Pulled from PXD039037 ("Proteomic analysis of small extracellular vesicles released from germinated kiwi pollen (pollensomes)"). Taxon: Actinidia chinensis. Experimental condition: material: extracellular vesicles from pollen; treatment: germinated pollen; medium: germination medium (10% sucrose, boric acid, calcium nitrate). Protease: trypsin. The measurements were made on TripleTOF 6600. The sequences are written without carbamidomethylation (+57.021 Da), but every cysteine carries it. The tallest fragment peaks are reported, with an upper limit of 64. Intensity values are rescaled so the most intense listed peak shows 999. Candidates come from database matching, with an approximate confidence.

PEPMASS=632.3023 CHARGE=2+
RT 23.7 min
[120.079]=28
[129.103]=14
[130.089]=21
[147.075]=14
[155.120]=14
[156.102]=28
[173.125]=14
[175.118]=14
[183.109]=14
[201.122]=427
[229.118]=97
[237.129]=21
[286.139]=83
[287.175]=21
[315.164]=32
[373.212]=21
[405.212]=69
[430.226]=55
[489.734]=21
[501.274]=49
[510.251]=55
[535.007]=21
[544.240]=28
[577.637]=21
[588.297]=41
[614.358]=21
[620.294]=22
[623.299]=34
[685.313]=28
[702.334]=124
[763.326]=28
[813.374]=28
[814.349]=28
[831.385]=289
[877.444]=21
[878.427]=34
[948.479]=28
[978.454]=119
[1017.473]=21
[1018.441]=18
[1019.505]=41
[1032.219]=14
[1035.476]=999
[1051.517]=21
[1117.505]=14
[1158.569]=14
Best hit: DIGFENSAGPEK (probable)
PTMs: none
Calculated mass: 1262.5779 Da
Bonds covered: 8 of 11
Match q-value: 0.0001
Source protein: Pectinesterase (CEY00_Acc11094, A0A2R6R310)
Species: Actinidia chinensis
Residues whose order the peaks leave open: D1-I2, P10-K12
Fragment matches: 373.212 = y3, 430.226 = y4, 501.274 = y5, 588.297 = y6, 702.334 = y7, 831.385 = y8, 978.454 = y9, 489.734 = y9^2, 1035.476 = y10, 229.118 = b2, 286.139 = b3, 763.326 = b7, 129.103 = y1-H2O, 685.313 = y7-NH3, 813.374 = y8-H2O, 814.349 = y8-NH3, 1017.473 = y10-H2O, 1018.441 = y10-NH3, 544.240 = b5-H2O, 201.122 = a2, 623.299 = parent-H2O^2, 120.079 = immonium F